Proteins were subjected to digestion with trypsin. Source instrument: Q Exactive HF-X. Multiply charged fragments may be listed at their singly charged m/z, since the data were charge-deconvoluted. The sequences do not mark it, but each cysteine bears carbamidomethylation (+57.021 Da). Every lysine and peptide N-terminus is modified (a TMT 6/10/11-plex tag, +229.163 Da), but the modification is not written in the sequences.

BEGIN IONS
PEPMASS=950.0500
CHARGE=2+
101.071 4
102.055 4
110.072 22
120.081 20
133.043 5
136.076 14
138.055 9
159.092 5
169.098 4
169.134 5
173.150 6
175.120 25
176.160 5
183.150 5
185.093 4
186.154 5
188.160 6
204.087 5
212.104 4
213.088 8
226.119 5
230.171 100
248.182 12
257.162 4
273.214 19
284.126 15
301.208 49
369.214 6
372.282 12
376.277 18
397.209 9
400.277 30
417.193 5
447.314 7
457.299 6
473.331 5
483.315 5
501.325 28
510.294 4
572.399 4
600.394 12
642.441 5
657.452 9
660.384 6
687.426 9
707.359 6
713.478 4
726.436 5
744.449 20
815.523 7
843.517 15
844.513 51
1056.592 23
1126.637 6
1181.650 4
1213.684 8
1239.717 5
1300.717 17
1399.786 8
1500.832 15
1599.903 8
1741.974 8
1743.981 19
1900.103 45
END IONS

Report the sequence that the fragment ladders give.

For the precursor at m/z 950.0500 in charge state 2+, the neutral mass is 1898.085 Da.

Take water plus a proton (19.018) as the start and read the y series from the C-terminus:
y1 175.120: +156.102 = R
y? 660.384: +485.264 = a gap (residues unknown)
y? 844.513: +184.129 = a gap consistent with A + L/I
y? 1056.592: +212.079 = a gap consistent with D + P
Beyond the last y ion, up to the whole peptide (MH+): 842.50 = a gap (residues unknown)

Starting from a proton (1.007), the b series reads from the N-terminus:
b1 301.208: +300.201 = A with the terminal +229.16
b2 400.277: +99.069 = V
b3 501.325: +101.048 = T
b4 600.394: +99.069 = V
b5 687.426: +87.032 = S
b6 744.449: +57.023 = G
b7 843.517: +99.068 = V
b? 1126.637: +283.120 = a gap consistent with P + W
b? 1239.717: +113.080 = L/I

b 1126.637 plus y 844.513 differs from the neutral mass plus two protons by 71.05 = A

Together the steps give AVTVSGV(212.079 Da)AL(485.264 Da)R, with each open stretch written as its mass. Mass does not tell L from I, so L stands for either.

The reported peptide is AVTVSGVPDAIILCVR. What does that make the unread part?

PD accounts for the 212.079 gap (calc. 212.080).
ILC(cam)V accounts for the 485.264 gap (calc. 485.267).
Peptide mass: 1898.086 Da (calculated).

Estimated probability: 99%
Fragment matches: 133.043 -> immonium C(cam), 175.120 -> y1, 185.093 -> internal PD-CO, 213.088 -> internal PD, 230.171 -> tag ion, 257.162 -> y2-NH3, 273.214 -> a1, 284.126 -> internal PDA, 301.208 -> b1, 372.282 -> a2, 397.209 -> internal PDAI, 400.277 -> b2, 417.193 -> y3-NH3, 473.331 -> a3, 483.315 -> b3-H2O, 501.325 -> b3, 510.294 -> internal PDAII, 572.399 -> a4, 600.394 -> b4, 660.384 -> y5, 687.426 -> b5, 726.436 -> b6-H2O, 744.449 -> b6, 815.523 -> a7, 843.517 -> b7, 844.513 -> y7, 1056.592 -> y9, 1126.637 -> b10, 1239.717 -> b11